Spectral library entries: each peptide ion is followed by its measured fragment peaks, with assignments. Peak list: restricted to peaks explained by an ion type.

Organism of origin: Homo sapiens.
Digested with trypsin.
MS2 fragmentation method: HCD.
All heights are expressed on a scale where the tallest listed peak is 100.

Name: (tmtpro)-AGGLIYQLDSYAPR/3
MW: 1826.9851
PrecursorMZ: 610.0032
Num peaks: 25
136.0751 100 Imm-Y
158.0922 2 y1-17
175.1186 11 y1
255.1446 19 y2-17
272.1712 12 y2
292.1286 12 internal YQ
305.2152 3 whole tag
326.1818 4 y3-17
343.2082 8 y3
376.2520 6 b1
433.2735 4 b2
490.2944 33 b3
506.2704 7 y4
575.3834 23 a4
593.3021 29 y5
603.3779 77 b4
688.4669 7 a5
708.3287 26 y6
716.4616 44 b5
821.4122 20 y7
879.5246 6 b6
932.4462 8 y8-17
949.4705 9 y8
950.4734 11 y8 isotope
1112.5333 6 y9
How sure: 99%

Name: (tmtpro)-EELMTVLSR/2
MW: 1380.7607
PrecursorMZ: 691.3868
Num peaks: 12
158.0919 36 y1-17
175.1186 100 y1
245.1237 33 y2-17
434.2562 25 b1
676.3819 34 b3
682.3772 21 precursor-18^2
807.4236 27 b4
819.4719 43 y7
890.4618 24 b5-18
908.4716 41 b5
948.5149 51 y8
1007.5311 26 b6
How sure: 99%

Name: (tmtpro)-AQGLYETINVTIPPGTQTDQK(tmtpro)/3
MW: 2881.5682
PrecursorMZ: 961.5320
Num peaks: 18
136.0754 19 Imm-Y
293.1129 6 internal YE
305.2148 15 whole tag
451.3210 100 y1
561.3318 8 b3
579.3811 9 y2
589.8209 6 y8^2
638.3467 30 y9^2
674.4163 47 b4
795.4549 6 y4
837.4787 22 b5
966.5222 17 b6
1049.5592 15 b7-18
1067.5688 17 b7
1162.6423 6 b8-18
1178.6340 7 y8
1180.6519 9 b8
1275.6852 41 y9
How sure: 99%

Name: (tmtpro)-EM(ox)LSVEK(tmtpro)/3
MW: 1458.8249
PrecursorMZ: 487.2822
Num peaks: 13
229.1178 12 internal VE
305.2147 49 whole tag
434.2575 90 b1
451.3207 100 y1
517.2947 24 b2-64
562.3518 20 y2-18
580.3614 83 y2
581.2925 92 b2
679.4338 26 y3
694.3769 25 b3
763.3965 23 b4-18
766.4595 11 y4
781.4061 15 b4
How sure: 99%

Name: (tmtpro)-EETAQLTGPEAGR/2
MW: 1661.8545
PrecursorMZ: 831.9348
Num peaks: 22
158.0921 20 y1-17
175.1189 69 y1
284.1234 21 internal GPE
303.1776 100 y3
305.2159 21 whole tag
434.2587 64 b1
529.2720 30 y5
563.3014 34 b2
569.2673 27 y6-17
586.2952 75 y6
664.3497 42 b3
687.3416 45 y7
735.3834 50 b4
800.4240 42 y8
822.9299 37 precursor-18^2
863.4434 94 b5
928.4847 32 y9
976.5280 47 b6
999.5172 42 y10
1100.5692 72 y11
1134.5983 24 b8
1229.6085 80 y12
How sure: 99%

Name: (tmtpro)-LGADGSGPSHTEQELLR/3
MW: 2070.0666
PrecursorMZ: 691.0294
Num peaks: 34
110.0713 98 Imm-H
158.0922 8 y1-17
175.1187 58 y1
305.2150 11 whole tag
401.2863 19 y3
418.2992 26 b1
475.3207 19 b2
504.2658 20 y8-18^2
513.2711 19 y8^2
530.3284 10 y4
546.3578 23 b3
633.8234 14 y11^2
658.3864 27 y5
661.3843 44 b4
685.0255 11 precursor-18^3
685.3595 15 precursor-17^3
705.8515 9 y13^2
706.3531 9 y13^2 isotope
718.4058 23 b5
787.4286 46 y6
805.4379 22 b6
827.3935 10 y16^2
835.8995 11 b14^2
844.4493 15 b7-18
862.4588 50 b7
888.4762 100 y7
1025.5356 33 y8
1028.5342 11 b9-18
1046.5432 18 b9
1112.5668 27 y9
1209.6174 19 y10
1266.6420 19 y11
1410.6943 15 y13
1653.7806 10 y16
How sure: 99%